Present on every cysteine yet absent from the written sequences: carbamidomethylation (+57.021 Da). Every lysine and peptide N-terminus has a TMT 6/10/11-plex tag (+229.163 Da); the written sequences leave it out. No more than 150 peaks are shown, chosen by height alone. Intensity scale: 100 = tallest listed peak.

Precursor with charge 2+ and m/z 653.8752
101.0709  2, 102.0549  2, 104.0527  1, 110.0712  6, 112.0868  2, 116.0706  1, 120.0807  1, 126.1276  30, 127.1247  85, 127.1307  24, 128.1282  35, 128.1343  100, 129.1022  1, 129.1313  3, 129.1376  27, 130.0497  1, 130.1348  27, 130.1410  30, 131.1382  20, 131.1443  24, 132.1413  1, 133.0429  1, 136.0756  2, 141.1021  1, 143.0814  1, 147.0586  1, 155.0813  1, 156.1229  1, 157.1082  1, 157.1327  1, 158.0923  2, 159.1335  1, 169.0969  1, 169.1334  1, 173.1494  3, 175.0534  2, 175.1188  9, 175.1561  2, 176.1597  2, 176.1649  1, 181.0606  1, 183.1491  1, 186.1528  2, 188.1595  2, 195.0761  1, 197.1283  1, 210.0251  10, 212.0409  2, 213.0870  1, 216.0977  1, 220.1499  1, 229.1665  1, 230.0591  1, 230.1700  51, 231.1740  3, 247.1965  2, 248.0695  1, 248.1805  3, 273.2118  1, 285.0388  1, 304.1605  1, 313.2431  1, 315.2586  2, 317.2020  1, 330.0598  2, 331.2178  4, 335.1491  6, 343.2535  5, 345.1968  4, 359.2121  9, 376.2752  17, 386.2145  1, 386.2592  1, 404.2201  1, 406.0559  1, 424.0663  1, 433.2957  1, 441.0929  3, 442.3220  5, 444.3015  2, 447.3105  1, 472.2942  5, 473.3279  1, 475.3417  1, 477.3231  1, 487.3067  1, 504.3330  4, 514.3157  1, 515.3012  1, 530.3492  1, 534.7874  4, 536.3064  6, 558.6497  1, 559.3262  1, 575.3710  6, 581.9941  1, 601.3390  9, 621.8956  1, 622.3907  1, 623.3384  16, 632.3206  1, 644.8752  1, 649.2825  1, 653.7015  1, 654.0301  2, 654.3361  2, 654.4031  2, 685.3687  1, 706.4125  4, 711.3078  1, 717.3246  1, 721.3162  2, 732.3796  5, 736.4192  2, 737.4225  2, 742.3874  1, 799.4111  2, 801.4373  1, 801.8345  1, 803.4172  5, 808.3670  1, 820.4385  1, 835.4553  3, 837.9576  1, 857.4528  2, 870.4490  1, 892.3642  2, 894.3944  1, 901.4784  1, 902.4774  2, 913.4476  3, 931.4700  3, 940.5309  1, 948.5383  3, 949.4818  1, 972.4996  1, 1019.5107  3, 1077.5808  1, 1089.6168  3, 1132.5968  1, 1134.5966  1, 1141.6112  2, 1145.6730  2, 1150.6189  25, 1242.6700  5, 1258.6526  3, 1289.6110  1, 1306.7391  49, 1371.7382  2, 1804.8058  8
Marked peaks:
- y1+ +K, 376.2752
- y2+ +Q, 504.3330
- y3+ +A, 575.3710
- y4+ +M, 706.4125
- y5+ +E, 835.4553
- y6+ +I, 948.5383
- b1+ +E, 359.2121
- b2+ +I, 472.2942
- b3+ +E, 601.3390
- b4+ +M, 732.3796
- b5+ +A, 803.4172
- b6+ +Q, 931.4700
- y2-NH3+, 487.3067
- y4-NH3++, 345.1968
- a1+, 331.2178
- a2+, 444.3015
- prec-H2O++, 644.8752
- prec+, 1306.7391
- imm Q, 101.0709
- imm E, 102.0549
- imm M, 104.0527
- cleaved tag, 230.1700
- reporter ion, 126.1276
- reporter ion, 127.1247
- reporter ion, 127.1307
- reporter ion, 128.1282
- reporter ion, 128.1343
- reporter ion, 129.1313
- reporter ion, 129.1376
- reporter ion, 130.1348
- reporter ion, 130.1410
- reporter ion, 131.1382
- reporter ion, 131.1443
- reporter ion isotope, 132.1413
- cleaved tag isotope, 231.1740
Proposed peptides:
1. EIEMAQK (75%)
2. ELEMAQK (20%)
Neutral mass: 1305.736 Da

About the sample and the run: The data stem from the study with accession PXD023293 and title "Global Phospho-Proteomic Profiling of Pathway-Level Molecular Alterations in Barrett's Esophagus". In terms of species, the sample is from Homo sapiens. The sample: material: esophageal biopsy; multiplexed: Barrett's esophagus, paired adjacent normal and non-Barrett's control biopsies. The proteins were cleaved with trypsin. The mass spectrometer was Q Exactive HF-X. Processing: isotope clusters collapsed and converted to charge 1; other peaks left as measured.